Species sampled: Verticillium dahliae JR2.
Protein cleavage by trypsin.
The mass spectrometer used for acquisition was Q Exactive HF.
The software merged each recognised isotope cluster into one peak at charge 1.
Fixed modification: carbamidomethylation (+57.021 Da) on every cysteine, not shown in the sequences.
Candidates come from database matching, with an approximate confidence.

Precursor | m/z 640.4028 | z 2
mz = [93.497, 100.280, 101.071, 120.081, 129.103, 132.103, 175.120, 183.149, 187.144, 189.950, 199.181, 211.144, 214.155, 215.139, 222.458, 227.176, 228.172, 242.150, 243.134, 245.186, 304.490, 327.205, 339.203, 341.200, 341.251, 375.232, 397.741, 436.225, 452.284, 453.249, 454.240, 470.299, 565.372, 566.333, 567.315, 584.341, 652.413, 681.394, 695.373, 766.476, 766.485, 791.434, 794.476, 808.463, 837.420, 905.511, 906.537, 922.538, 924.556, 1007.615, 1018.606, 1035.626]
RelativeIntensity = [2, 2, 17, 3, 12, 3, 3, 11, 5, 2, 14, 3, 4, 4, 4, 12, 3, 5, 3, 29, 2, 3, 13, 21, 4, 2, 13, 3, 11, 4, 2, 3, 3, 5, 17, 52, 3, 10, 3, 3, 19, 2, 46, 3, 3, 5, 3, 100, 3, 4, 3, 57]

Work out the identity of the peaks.
y1 (132.10) | y2 (245.19) | b2 (228.17) | b3 (341.25) | b4 (470.30) | b5 (584.34) | b6 (681.39) | b6(2+) (341.20) | b7 (794.48) | b7(2+) (397.74) | b8 (922.54) | b9 (1035.63) | y2-H2O (227.18) | b2-NH3 (211.14) | b4-H2O (452.28) | b5-H2O (566.33) | b5-NH3 (567.32) | b8-NH3 (905.51) | b9-NH3 (1018.61) | a7 (766.49) | internal-LQ-CO (214.16) | internal-LE-CO (215.14) | internal-LQ (242.15) | internal-LE (243.13) | internal-PLQ (339.20) | internal-NPLQ (453.25) | internal-PLQLL (565.37) | immonium Q (101.07)

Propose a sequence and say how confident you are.
KVLENPLQLLL, 99%

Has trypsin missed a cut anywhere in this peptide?
Total missed: 1 (after K1).

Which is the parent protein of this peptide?
Acetyltransferase component of pyruvate dehydrogenase complex (BJF96_g5500, A0A366Q4P0), residues 448 to 458.

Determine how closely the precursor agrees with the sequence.
Error in ppm: -0.1 (calculated m/z 640.4028).

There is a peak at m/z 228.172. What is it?
The annotation at m/z 228.172 is b2, which stands for the first 2 residues (KV), charge 1+.